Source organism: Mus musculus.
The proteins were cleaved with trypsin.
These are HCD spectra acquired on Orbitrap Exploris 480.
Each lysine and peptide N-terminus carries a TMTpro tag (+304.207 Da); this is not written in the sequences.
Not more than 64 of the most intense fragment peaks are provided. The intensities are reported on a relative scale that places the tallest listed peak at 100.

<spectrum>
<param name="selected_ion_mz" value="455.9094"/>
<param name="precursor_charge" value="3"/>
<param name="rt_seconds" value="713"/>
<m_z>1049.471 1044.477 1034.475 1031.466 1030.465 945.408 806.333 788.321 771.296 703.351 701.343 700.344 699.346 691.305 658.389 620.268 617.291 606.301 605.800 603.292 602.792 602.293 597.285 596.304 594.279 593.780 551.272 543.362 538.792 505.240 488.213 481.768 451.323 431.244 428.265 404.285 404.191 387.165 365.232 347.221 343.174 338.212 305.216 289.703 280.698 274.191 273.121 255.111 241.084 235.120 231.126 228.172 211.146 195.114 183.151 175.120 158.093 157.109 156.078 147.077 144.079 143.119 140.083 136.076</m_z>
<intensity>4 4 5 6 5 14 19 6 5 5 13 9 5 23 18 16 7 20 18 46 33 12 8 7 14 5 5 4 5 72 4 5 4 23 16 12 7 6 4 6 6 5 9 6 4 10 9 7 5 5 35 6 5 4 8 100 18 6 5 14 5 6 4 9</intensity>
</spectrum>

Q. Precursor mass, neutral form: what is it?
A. It is 1364.706 Da, since (m/z − 1.00728) × 3 gives that value.

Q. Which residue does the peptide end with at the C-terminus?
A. Arginine, symbol R.

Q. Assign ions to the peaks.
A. y1 +R at 175.120; y3 +ND at 404.191; y4 +T at 505.240; y5 +D at 620.268; y6 +A at 691.305; y7 +D at 806.333; b1 +V at 404.285; b2^2+ +R at 280.698; b3^2+ +D at 338.212; b5^2+ +AD at 431.244; b6^2+ +T at 481.768; b7^2+ +N at 538.792; b8^2+ +D at 596.304; y1-H2O at 157.109; y1-NH3 at 158.093; y2-NH3 at 273.121; y3-NH3 at 387.165; y4-NH3 at 488.213; y7-H2O at 788.321; y8-NH3 at 945.408; b2-NH3 at 543.362; b3-NH3 at 658.389; int. RDA at 343.174; intact tag at 305.216

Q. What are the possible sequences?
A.
  VRDADTNDR, probability 99%

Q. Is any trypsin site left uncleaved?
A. The enzyme failed to cut after R2, giving a count of 1.

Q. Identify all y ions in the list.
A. y1, y3, y4, y5, y6 and y7.

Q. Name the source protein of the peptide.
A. Synaptotagmin-3 (Syt3, O35681), residues 24 to 32.

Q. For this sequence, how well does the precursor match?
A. The error is +6.9 ppm relative to the theoretical m/z of 455.9062.